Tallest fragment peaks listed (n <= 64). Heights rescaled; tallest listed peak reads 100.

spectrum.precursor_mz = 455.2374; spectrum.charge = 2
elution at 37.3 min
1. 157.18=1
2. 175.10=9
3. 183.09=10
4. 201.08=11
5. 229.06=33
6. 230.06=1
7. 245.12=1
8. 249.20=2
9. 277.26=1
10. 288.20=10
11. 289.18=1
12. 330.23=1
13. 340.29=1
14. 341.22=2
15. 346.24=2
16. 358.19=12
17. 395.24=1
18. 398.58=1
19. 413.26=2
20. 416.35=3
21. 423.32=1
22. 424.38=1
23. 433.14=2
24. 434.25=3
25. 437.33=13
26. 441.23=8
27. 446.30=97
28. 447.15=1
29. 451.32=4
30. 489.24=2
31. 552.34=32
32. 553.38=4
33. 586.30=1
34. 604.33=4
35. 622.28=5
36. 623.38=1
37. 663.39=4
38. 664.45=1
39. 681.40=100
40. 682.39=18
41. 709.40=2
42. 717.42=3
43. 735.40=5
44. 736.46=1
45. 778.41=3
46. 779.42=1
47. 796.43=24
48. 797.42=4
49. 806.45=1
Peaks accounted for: 175.10 y1; 201.08 a2; 229.06 b2; 288.20 y2; 358.19 b3; 434.25 y3-NH3; 441.23 b4-H2O; 446.30 prec-H2O++; 451.32 y3; 552.34 y4; 553.38 y4 13C; 604.33 b5-H2O; 622.28 b5; 623.38 b5 13C; 663.39 y5-H2O; 681.40 y5; 682.39 y5 13C; 717.42 b6-H2O; 735.40 b6; 736.46 b6 13C; 778.41 y6-H2O; 796.43 y6; 797.42 y6 13C
Peptide: LDETYIR
Chance of being right: 0.99
Other possibilities: none in contention
Chemical formula: C40H64N10O14; Monoisotopic mass: 908.4603 Da; Precursor error: -0.1 ppm; Bond coverage: 6 of 6; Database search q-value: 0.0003; Organism: Clostridioides difficile; Order not shown by the fragments: none

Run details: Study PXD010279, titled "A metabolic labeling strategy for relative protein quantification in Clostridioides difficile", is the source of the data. Species of origin: Clostridioides difficile 630. Sample conditions: strain: 630Δerm; material: cells; extract: cytosolic protein fraction; medium: brain heart infusion (BHI) complex medium; time: late exponential phase; internal standard: 15N-labelled cells grown on 15N-CDCM. Protease for the digest: trypsin. Fragmentation: CID; instrument: LTQ Orbitrap Velos. MS2 resolution: low (0.5 m/z tolerance).